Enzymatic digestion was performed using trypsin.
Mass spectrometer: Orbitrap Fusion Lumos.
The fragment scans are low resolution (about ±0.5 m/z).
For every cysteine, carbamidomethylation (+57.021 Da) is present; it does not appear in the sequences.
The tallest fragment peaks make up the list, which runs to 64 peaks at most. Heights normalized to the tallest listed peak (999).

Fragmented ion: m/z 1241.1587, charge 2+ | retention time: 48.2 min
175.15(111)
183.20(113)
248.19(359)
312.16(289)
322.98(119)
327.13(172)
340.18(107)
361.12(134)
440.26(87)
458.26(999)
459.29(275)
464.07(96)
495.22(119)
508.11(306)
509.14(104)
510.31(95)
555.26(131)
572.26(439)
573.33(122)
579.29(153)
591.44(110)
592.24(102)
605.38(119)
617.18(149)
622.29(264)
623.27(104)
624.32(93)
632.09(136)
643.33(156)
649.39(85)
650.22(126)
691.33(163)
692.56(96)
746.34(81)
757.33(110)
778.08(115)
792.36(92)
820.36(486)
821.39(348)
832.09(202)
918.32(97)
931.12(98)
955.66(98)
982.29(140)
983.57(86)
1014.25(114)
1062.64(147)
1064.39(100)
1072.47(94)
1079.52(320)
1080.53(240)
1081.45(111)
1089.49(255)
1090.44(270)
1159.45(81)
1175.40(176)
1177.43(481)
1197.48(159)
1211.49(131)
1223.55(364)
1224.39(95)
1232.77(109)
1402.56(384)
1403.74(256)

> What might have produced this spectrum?
1. AVRPAPVEPATPSEPPQNANPITK (almost certain)

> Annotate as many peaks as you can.
y_2 248.19, y_3 361.12, y_4 458.26, y_5 572.26, y_6 643.33, y_7 757.33, y_10 1079.52, b_3 327.13, b_5 495.22, b_6 592.24, b_7 691.33, b_8 820.36, b_11 1089.49, b_14 1402.56, y_5-NH3 555.26, b_11-NH3 1072.47, a_8 792.36, y_4 13C 459.29, y_5 13C 573.33, y_10 13C 1080.53, b_14 13C 1403.74

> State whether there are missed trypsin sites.
No missed cleavages.